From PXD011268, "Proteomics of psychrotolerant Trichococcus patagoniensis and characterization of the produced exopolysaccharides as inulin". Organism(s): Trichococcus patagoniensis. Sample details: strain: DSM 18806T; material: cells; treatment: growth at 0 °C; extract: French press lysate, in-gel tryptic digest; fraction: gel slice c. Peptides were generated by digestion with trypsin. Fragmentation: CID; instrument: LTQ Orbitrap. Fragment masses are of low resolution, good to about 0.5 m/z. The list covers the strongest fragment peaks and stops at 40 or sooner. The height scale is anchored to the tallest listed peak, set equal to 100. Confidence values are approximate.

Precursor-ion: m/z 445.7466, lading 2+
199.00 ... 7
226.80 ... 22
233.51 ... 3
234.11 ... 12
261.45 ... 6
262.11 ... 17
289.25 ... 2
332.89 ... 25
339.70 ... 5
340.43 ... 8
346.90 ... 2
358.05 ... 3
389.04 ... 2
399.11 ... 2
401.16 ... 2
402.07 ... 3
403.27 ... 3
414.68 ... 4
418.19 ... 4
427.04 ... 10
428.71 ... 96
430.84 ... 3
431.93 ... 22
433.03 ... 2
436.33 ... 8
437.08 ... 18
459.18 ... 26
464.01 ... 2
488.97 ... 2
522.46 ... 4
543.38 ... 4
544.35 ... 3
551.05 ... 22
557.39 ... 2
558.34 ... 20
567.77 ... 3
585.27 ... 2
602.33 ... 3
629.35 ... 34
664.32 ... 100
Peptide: NFAVGLNR
P(correct): 0.99
PTMs: none | Chemical formula: C39H63N13O11 | Calculated monoisotopic mass: 889.4770 Da | Share of listed intensity explained: 23% | Backbone bonds with an ion: 5 of 7 | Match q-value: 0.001 | Organism: Trichococcus patagoniensis | Observed mass: 889.479 Da | Residues the ladder does not order: N1-F2, N7-R8
Marked peaks: a2+ 234.11, b2+ 262.11, y2+ 289.25, y3+ 402.07, y4+ 459.18, y5+ 558.34, b6-NH3+ 585.27, b6+ 602.33, y6+ 629.35